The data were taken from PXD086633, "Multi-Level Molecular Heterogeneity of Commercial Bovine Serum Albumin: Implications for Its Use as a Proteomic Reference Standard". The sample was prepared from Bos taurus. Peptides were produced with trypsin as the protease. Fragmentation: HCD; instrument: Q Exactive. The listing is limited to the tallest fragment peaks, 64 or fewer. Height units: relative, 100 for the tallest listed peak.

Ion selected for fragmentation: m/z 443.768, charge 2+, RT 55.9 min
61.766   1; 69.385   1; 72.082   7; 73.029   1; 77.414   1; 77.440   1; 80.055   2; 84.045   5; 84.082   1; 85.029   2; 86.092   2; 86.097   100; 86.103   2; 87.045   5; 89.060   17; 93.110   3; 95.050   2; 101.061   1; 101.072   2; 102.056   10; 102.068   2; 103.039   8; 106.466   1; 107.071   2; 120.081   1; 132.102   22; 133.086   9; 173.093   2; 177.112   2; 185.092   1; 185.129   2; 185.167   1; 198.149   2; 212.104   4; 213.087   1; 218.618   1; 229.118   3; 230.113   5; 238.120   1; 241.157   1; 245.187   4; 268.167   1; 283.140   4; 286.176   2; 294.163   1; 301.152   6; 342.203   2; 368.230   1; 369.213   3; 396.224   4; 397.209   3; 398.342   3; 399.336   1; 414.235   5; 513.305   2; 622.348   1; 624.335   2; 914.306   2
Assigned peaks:
immonium V: 72.08
immonium E-H2O: 84.05
immonium L/I: 86.10
a1+: 101.07
immonium E: 102.06
y1+: 132.10
internal-TA: 173.09
internal-AL: 185.13
b2-H2O+: 212.10
b2-NH3+: 213.09
internal-VE: 229.12
b2+: 230.11
y2+: 245.19
internal-TAL-H2O: 268.17
b3-H2O+: 283.14
internal-TAL: 286.18
b3+: 301.15
internal-LVE: 342.20
b4-H2O+: 396.22
b4-NH3+: 397.21
b4+: 414.24
b5+: 513.31
b6-H2O+: 624.34
Best hit: QTALVELL
Chance of being right: 0.99
Lower-ranked matches: none found
Calculated mass: 885.5171 Da; Intensity explained: 69%; Protein: Albumin (ALB, P02769); Specificity: one end was not made by the enzyme